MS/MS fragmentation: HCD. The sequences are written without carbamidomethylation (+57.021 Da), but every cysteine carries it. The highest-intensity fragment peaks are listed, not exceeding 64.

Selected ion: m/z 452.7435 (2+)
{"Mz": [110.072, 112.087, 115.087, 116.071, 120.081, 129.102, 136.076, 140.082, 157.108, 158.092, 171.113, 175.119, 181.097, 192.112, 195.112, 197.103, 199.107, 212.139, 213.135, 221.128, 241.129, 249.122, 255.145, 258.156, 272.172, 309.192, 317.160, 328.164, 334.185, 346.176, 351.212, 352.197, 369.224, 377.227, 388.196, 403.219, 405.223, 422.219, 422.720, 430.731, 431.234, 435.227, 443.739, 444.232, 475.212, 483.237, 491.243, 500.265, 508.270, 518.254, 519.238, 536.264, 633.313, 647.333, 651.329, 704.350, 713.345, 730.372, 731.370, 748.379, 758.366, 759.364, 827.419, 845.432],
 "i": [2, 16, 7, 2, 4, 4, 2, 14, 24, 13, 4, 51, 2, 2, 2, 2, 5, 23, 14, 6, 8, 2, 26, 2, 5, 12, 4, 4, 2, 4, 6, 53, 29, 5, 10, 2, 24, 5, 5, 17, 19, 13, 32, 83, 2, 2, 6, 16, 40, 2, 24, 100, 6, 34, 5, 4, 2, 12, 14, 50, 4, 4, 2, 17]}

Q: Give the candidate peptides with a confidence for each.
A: RTFMPPR
How sure: near certain
Other contenders: none

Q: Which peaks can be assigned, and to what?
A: 175.12 is y1; 272.17 is y2; 369.22 is y3; 500.27 is y4; 647.33 is y5; 748.38 is y6; 258.16 is b2; 405.22 is b3; 536.26 is b4; 633.31 is b5; 317.16 is b5^2+; 730.37 is b6; 157.11 is y1-H2O; 158.09 is y1-NH3; 255.15 is y2-NH3; 351.21 is y3-H2O; 352.20 is y3-NH3; 483.24 is y4-NH3; 241.13 is b2-NH3; 388.20 is b3-NH3; 518.25 is b4-H2O; 519.24 is b4-NH3; 713.35 is b6-NH3; 377.23 is a3; 508.27 is a4; 443.74 is precursor-H2O^2+; 444.23 is precursor-NH3^2+; 195.11 is internal PP; 221.13 is internal TF-CO; 249.12 is internal TF; 112.09 is imm R-NH3; 120.08 is imm F

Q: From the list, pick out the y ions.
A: y1, y2, y3, y4, y5 and y6.